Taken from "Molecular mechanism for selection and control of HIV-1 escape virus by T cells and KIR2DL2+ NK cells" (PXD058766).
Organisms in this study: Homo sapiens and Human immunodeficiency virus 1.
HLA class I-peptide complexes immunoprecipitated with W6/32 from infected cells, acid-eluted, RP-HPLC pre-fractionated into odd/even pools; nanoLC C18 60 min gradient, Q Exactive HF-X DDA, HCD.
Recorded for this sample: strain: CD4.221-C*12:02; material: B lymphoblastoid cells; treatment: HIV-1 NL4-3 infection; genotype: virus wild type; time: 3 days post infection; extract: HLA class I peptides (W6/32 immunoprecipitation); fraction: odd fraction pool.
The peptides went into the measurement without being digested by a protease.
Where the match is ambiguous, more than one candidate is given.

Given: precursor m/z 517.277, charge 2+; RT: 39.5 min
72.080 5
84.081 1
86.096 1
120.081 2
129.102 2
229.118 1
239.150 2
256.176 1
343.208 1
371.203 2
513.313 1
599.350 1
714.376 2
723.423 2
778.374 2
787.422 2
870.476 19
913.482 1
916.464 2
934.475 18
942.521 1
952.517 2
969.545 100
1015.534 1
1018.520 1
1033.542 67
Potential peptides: {"VRDM[Oxidation]IREV": "firm"}
Molecular formula: C42H76N14O14S; Monoisotopic mass: 1032.5386 Da; Explained intensity: 53%; Cleavages seen: 5 of 7; Measured neutral mass: 1032.539 Da; Order not shown by the fragments: M4-R6
Ions assigned: 1033.542: parent | 870.476: y7-CH4SO | 934.475: y7 | 72.080: imm(V) | 371.203: b3 | 787.422: b6 | 239.150: b2-NH3 | 714.376: y6-CH4SO | 723.423: b6-CH4SO | 916.464: b7 | 778.374: y6 | 86.096: imm(L/I) | 229.118: y2-H2O | 256.176: b2 | 599.350: y5-CH4SO | 343.208: a3